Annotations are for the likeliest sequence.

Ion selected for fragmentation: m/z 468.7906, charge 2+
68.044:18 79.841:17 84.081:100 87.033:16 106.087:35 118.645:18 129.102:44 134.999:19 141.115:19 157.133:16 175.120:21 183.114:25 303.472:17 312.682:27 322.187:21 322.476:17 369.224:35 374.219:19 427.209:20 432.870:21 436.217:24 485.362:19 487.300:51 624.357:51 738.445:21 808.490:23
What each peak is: imm(K-NH3) (84.081); y_1 (175.120); b_2-NH3 (183.114); y_5²⁺ (312.682); int ALH (322.187); y_6²⁺ (369.224); y_3 (374.219); y_4 (487.300); y_5 (624.357); y_7 (808.490)
Candidate sequences:
- KALHIQAR [99%]
Share of listed intensity explained: 52%
Backbone bonds with an ion: 6 of 7
Measured neutral mass: 935.567 Da

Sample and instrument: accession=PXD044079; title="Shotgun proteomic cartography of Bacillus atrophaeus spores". Source organism: Bacillus atrophaeus ATCC 9372. Conditions of this sample: strain: ATCC 9372; material: spores; extract: SDS-PAGE single band, trypsin digest. Proteins were subjected to digestion with trypsin. Instrument = Q Exactive HF.